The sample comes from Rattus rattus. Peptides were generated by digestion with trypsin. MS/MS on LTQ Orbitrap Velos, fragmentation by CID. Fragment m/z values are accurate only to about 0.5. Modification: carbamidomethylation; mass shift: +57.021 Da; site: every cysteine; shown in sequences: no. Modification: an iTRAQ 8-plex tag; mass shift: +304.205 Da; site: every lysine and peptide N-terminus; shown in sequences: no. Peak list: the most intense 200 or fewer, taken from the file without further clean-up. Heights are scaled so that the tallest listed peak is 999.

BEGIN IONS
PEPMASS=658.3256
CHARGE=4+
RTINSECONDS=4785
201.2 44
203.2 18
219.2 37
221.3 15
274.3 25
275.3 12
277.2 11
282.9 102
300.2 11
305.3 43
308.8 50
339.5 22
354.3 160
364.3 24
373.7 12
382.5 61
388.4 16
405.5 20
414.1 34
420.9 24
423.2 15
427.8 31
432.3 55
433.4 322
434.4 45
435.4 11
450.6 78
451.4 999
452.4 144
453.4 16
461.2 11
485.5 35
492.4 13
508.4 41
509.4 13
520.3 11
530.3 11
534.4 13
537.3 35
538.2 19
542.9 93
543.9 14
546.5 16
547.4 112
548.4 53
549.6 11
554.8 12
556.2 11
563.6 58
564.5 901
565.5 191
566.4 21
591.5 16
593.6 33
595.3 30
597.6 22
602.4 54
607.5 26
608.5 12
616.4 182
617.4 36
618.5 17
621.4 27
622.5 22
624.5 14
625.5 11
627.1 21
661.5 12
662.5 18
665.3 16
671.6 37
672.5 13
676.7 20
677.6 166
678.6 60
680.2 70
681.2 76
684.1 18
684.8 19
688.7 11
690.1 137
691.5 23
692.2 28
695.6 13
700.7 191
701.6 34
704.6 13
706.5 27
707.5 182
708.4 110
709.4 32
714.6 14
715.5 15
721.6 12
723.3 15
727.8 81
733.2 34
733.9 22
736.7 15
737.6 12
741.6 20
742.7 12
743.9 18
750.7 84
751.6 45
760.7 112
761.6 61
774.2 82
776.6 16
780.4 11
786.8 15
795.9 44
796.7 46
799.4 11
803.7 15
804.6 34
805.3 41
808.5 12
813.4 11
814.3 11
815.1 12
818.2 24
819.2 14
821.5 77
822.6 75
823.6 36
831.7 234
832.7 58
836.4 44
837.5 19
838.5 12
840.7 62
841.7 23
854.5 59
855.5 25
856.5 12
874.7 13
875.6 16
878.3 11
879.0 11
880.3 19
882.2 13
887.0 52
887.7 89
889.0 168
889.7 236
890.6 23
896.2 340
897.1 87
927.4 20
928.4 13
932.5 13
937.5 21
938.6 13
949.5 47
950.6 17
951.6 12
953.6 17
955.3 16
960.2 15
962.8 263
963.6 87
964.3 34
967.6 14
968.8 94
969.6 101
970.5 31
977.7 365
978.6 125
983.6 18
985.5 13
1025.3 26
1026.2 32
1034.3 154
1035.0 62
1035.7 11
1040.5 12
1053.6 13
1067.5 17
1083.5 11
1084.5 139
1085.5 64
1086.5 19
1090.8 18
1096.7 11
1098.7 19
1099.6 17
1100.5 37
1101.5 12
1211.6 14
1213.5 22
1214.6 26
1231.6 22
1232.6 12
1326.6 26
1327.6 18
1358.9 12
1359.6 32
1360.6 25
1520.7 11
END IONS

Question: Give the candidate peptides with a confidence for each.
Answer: QNCFDDFQCAAEYLIK [99%]

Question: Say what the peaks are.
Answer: 451.4 [y1+], 564.5 [y2+], 977.7 [b13++], 896.2 [b12++], 433.4 [b1+], 962.8 [y13++], 831.7 [y11++ or b11++], 700.7 [y9++], 565.5 [y2+ 13C], 616.4 [b7++], 707.5 [b3+], 889.0 [y12++], 677.6 [y3+], 354.3 [b3++], 1034.3 [b14++ or y14-NH3++], 452.4 [y1+ 13C], 1084.5 [b6+], 547.4 [b2+], 760.7 [b9++], 708.4 [b3+ 13C], 282.9 [y2++], 969.6 [y5+ or b5+], 968.8 [b13-H2O++], 542.9 [b6++], 774.2 [y10++], 1085.5 [b6+ 13C], 840.7 [y4+], 678.6 [y3+ 13C], 854.5 [b4+], 548.4 [b2+ 13C], 1359.6 [b8+], 1214.6 [b7-NH3+], 855.5 [b4+ 13C], 1360.6 [b8+ 13C], 420.9 [y4++], 841.7 [y4+ 13C], 1231.6 [b7+], 405.5 [a1+], 1232.6 [b7+ 13C]